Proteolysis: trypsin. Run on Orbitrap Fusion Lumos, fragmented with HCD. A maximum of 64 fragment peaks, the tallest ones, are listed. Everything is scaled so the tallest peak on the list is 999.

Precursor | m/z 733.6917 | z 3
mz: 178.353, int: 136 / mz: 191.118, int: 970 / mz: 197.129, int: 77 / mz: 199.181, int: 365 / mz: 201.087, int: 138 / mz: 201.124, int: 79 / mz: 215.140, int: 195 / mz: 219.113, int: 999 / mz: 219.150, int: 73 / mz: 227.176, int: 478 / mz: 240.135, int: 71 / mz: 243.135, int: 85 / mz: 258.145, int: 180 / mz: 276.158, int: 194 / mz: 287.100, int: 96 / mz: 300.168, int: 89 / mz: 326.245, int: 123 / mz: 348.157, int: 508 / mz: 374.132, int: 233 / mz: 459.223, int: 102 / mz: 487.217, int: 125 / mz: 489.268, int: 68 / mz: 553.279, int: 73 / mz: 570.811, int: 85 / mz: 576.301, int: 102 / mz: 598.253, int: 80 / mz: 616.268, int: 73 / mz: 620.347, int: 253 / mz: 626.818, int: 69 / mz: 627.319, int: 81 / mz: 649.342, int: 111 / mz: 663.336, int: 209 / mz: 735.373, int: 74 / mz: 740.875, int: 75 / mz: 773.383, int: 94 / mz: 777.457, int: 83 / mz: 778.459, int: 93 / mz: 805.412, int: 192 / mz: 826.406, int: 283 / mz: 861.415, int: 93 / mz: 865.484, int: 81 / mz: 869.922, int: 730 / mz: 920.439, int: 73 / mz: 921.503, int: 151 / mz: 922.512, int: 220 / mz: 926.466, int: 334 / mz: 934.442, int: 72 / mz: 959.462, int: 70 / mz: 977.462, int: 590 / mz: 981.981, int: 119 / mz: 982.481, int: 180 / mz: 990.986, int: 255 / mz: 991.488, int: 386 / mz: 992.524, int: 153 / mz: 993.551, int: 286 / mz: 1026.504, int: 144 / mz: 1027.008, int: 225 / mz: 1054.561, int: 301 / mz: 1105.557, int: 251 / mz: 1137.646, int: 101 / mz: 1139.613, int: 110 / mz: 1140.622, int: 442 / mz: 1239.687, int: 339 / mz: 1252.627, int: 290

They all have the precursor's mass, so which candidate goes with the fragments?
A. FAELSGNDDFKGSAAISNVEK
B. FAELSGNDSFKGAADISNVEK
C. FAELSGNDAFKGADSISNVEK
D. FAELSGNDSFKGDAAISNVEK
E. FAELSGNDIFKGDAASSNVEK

Answer: E (FAELSGNDIFKGDAASSNVEK).

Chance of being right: 99%
Annotation:
ion	m/z
b2	219.113
a2	191.118
y17(2+)	869.922
y10	977.462
b3	348.157
y19(2+) 13C	991.488
y18(2+)	926.466
y12	1252.627
y16(2+)	826.406
y19(2+)	990.986
y11	1105.557
internal SGND	374.132
y20(2+) 13C	1027.008
y6	663.336
internal EL-CO	215.140
y2	276.158
y8	805.412
y2-H2O	258.145
y19-NH3(2+)	982.481
y20(2+)	1026.504
internal AE	201.087
y19-H2O(2+)	981.981
y5	576.301
internal GND	287.100
y17-NH3(2+)	861.415
internal EL	243.135
y12(2+) 13C	627.319
internal LS	201.124
y14(2+)	740.875
y11(2+)	553.279
y9	920.439
y12(2+)	626.818
y4	489.268